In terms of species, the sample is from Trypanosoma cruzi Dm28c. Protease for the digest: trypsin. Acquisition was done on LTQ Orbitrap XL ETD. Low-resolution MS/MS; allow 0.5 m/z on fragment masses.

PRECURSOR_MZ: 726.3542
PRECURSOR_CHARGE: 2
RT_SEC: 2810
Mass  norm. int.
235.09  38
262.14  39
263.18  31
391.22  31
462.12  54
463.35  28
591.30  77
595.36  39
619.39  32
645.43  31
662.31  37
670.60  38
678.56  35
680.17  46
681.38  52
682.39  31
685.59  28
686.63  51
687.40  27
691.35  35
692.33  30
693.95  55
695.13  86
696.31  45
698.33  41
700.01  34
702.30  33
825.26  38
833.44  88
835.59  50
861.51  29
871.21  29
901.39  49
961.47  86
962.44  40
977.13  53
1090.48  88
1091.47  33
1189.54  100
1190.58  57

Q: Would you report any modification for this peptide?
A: No, nothing to report.

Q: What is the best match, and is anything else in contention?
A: YVVEQLEEAESR
Chance of being right: 99%
Lower-ranked matches: n/a

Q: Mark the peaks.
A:
a(2) 235.09
y(2) 262.14
y(3) 391.22
y(4) 462.12
y(5) 591.30
y(10) 2+ 595.36
b(5) 619.39
y(7) 833.44
b(7) 861.51
y(8) 961.47
y(8) iso1 962.44
y(9) 1090.48
y(9) iso1 1091.47
y(10) 1189.54